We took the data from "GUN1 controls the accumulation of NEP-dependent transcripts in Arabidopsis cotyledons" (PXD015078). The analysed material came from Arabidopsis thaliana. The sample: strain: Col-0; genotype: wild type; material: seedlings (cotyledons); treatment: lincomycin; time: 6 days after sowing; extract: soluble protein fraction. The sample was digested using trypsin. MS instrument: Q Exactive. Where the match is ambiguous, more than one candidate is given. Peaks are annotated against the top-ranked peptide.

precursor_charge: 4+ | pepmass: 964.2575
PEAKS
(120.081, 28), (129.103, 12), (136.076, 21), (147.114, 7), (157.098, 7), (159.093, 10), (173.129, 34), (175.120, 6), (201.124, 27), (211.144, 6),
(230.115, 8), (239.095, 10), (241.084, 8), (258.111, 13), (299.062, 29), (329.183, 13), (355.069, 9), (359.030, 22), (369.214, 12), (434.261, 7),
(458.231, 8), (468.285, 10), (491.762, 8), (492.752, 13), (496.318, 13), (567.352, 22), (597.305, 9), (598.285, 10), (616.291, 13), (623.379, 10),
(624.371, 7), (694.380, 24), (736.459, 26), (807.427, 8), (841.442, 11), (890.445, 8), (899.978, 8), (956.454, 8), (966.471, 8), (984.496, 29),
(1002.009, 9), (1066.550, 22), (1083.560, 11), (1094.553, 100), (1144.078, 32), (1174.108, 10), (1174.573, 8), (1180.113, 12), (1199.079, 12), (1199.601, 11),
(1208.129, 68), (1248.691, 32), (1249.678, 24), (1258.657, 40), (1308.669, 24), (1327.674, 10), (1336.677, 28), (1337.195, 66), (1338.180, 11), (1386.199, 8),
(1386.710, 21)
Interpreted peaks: 147.114 is y1, 434.261 is y4, 694.380 is y6, 841.442 is y7, 956.454 is y8, 807.427 is y14++, 1002.009 is y17++, 1094.553 is y19++, 1144.078 is y20++, 1208.129 is y22++, 1258.657 is y23++, 1336.677 is y25++, 1386.199 is y26++, 201.124 is b2, 329.183 is b3, 458.231 is b4, 616.291 is b6, 984.496 is b10, 1083.560 is b11, 129.103 is y1-H2O, 1199.601 is y22-NH3++, 1327.674 is y25-H2O++, 598.285 is b6-H2O, 966.471 is b10-H2O, 1066.550 is b11-NH3, 173.129 is a2, 157.098 is int(VG), 230.115 is int(TGA), 258.111 is int(QE), 369.214 is int(APSL), 468.285 is int(PSLAV), 567.352 is int(PSLAVV), 120.081 is immonium F, 136.076 is immonium Y, 1386.710 is y26++ iso1
Matches:
1) SLQESAPSLAVVGVTGAVGQEFLSVLSDRDFPYSSIK, probability 0.99
Modified residues: none; Chemical formula: C172H273N43O57; Calculated monoisotopic mass: 3852.9785 Da; Precursor error: +5.8 ppm; Intensity explained: 64%; Cleavages seen: 18 of 36; Measured neutral mass: 3853.001 Da; Cleavage: one end was not made by the enzyme; Order not shown by the fragments: S1-L2, S5-A6, P7-A10, G13-V14, G16-A17, G19-Q20, E21-L23, S24-R29, P32-Y33, S34-I36